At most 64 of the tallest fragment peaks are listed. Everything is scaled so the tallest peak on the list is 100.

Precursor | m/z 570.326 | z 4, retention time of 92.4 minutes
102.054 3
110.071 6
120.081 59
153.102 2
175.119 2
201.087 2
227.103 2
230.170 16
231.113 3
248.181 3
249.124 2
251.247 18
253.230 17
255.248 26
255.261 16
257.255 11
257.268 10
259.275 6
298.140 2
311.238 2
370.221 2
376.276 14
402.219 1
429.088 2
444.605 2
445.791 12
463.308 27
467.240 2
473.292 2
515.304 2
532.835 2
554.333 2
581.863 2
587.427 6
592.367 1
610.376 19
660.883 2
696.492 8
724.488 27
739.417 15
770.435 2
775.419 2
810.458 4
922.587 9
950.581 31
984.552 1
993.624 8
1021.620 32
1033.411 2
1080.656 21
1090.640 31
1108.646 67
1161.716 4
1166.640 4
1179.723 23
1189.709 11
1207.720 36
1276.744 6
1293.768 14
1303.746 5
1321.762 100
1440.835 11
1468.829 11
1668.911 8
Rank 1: [+229.1629]-K[+229.1629]HPEASVNFAEFSK[+229.1629]
Match probability: 99%
PTMs: a TMT 6/10/11-plex tag on the N-terminus, a TMT 6/10/11-plex tag on K1 and a TMT 6/10/11-plex tag on K14; Molecular formula: C96[13C]12H167N22[15N]3O28; Theoretical neutral mass: 2277.2726 Da; Cleavages seen: 12 of 13; Observed mass: 2277.275 Da
Explained peaks:
102.054 3 imm. E
110.071 6 imm. H
120.081 59 imm. F
153.102 2 ?
175.119 2 ?
201.087 2 int EA
227.103 2 int PE
230.170 16 whole tag
231.113 3 ?
248.181 3 ?
249.124 2 ?
251.247 18 ?
253.230 17 ?
255.248 26 ?
255.261 16 ?
257.255 11 ?
257.268 10 ?
259.275 6 ?
298.140 2 int PEA
311.238 2 ?
370.221 2 b6+++
376.276 14 y1
402.219 1 ?
429.088 2 ?
444.605 2 ?
445.791 12 ?
463.308 27 y2
467.240 2 ?
473.292 2 ?
515.304 2 ?
532.835 2 ?
554.333 2 ?
581.863 2 ?
587.427 6 b1
592.367 1 y3-H2O
610.376 19 y3
660.883 2 ?
696.492 8 a2
724.488 27 b2
739.417 15 y4
770.435 2 b10++
775.419 2 ?
810.458 4 y5
922.587 9 a4
950.581 31 b4
984.552 1 ?
993.624 8 a5
1021.620 32 b5
1033.411 2 ?
1080.656 21 a6
1090.640 31 b6-H2O
1108.646 67 b6
1161.716 4 ?
1166.640 4 ?
1179.723 23 a7
1189.709 11 b7-H2O
1207.720 36 b7
1276.744 6 ?
1293.768 14 a8
1303.746 5 b8-H2O
1321.762 100 b8
1440.835 11 a9
1468.829 11 b9
1668.911 8 b11

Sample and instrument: Origin (species): Cyprinodon variegatus. Sample details: run type: fraction series; material: liver; sex: male; TMT mix: 5 ethinyl estradiol 100 ng/L pools and 5 solvent control (DMSO) pools; time: 7 days exposure. Peptides were generated by digestion with trypsin. Mass spectrometer: LTQ Orbitrap Elite.